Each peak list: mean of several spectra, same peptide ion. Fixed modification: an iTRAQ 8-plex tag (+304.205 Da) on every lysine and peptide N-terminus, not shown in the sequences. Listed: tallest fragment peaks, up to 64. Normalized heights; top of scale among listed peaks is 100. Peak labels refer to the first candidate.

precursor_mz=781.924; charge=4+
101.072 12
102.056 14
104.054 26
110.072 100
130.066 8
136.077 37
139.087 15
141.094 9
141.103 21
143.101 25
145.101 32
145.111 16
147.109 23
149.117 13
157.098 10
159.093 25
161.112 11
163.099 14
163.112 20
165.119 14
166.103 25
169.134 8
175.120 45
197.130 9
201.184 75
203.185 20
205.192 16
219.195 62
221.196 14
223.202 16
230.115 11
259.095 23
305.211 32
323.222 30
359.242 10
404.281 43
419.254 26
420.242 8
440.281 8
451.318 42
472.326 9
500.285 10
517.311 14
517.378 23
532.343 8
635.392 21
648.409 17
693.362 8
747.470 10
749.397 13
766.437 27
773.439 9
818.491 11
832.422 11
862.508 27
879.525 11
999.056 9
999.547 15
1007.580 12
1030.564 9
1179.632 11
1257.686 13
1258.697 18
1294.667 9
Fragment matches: y1 (175.120); y3 (359.242); y4 (472.326); y5 (635.392); y6 (766.437); y7 (879.525); y8 (1007.580); y10 (1179.632); y11 (1294.667); y15++ (999.056); b1 (404.281); b2 (517.378); b3 (648.409); b4 (747.470); b5 (862.508); b6 (999.547); b6++ (500.285); b15+++ (749.397); Q immonium (101.072); E immonium (102.056); M immonium (104.054); H immonium (110.072); Y immonium (136.077); cleaved tag (305.211)
Peptide matches: {"VIMVDHEGNKVDGDQIMYIIAR": "99%"}
Calculated monoisotopic mass: 3123.6670 Da | Backbone bonds with an ion: 16 of 21 | Protein match: Phosphoglucosamine mutase (glmM, P31120) | Location: 247-268 | Stretches of unproven order: G8-V11, G13-D14, I20-A21

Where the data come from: Sample: Escherichia coli. Fragmentation type: HCD.